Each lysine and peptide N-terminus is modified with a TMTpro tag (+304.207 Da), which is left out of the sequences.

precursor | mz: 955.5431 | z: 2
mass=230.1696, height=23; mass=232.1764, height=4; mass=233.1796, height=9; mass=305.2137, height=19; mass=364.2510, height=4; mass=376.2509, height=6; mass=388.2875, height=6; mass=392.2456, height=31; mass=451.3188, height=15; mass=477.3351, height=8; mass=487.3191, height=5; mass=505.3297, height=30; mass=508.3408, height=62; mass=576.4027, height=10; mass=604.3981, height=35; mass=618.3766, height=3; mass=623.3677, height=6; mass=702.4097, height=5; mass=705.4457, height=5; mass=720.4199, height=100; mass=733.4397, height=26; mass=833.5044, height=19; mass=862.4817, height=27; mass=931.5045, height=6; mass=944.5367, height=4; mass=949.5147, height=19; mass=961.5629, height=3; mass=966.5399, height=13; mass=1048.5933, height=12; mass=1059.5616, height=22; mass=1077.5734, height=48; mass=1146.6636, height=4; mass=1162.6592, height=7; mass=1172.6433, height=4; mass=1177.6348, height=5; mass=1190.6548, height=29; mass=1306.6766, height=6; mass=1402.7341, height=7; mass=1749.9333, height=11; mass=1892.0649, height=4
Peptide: SLVEESQLPDGK
ID confidence: 99%
Modified residues: only the fixed ones | Formula: C71[13C]14H142N16[15N]4O28 | Theoretical neutral mass: 1909.0654 Da | Precursor mass error: +3.3 ppm | Explained intensity: 88% | Bond coverage: 11 of 11 | Species: Mus musculus
Labelled peaks:
305.2137: tag ion
364.2510: a1
392.2456: b1
451.3188: y1
477.3351: a2
487.3191: b2-H2O
505.3297: b2
508.3408: y2
576.4027: a3
604.3981: b3
623.3677: y3
702.4097: y4-H2O
705.4457: a4
720.4199: y4
733.4397: b4
833.5044: y5
862.4817: b5
931.5045: b6-H2O
944.5367: y6-NH3
949.5147: b6
961.5629: y6
1048.5933: y7
1059.5616: b7-H2O
1077.5734: b7
1162.6592: a8
1172.6433: b8-H2O
1177.6348: y8
1190.6548: b8
1306.6766: y9
1402.7341: b10

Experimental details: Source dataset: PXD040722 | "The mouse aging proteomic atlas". The sample was prepared from Mus musculus. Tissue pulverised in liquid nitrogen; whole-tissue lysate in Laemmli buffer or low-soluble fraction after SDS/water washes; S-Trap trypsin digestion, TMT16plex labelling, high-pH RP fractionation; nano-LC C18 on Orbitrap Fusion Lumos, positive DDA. The digestion used trypsin. Mass spectrometer used: Orbitrap Fusion Lumos.